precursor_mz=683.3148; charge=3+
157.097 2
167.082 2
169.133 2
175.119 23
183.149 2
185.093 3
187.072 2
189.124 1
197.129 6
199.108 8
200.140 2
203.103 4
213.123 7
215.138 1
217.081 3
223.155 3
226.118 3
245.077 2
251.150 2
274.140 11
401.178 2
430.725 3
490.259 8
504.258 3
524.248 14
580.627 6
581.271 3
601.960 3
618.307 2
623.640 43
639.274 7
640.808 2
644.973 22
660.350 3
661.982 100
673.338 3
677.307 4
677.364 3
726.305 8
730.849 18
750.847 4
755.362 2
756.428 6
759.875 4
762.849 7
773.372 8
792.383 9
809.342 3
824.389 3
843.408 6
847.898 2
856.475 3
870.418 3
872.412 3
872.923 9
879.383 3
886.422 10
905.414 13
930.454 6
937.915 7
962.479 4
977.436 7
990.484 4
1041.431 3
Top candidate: DERFGVRFPAM[+15.9949]SDAYDR
Confidence: 0.99
Formula: C88H130N26O29S | Calculated mass: 2046.9218 Da | Mass error: +0.4 ppm | Intensity explained: 50% | Cleavages seen: 10 of 16
Peak identities: 175.119 = y1, 217.081 = a2, 245.077 = b2, 401.178 = b3, 430.725 = b7++, 504.258 = b8++, 524.248 = y4, 601.960 = y15+++, 639.274 = y5, 644.973 = y16+++, 661.982 = p-CH4SO+++, 677.307 = p-H2O+++, 726.305 = y6, 750.847 = y13++, 762.849 = b13++, 792.383 = y14-CH4SO++, 809.342 = y7-CH4SO, 824.389 = y14++, 843.408 = b7-NH3, 977.436 = y9-CH4SO, 990.484 = b8-NH3, 1041.431 = y9

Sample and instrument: MHC-II (I-Ab) complexes were immunoprecipitated with Y-3P antibody, acid-eluted and cleaned by SCX and C18 solid-phase extraction. Bacterial pellets were lysed in SDC and digested with Lys-C/trypsin. Nano-LC C18 reversed phase with positive-mode HCD DDA on a Q Exactive. These peptides were analyzed without prior protease digestion. Instrument used: Q Exactive.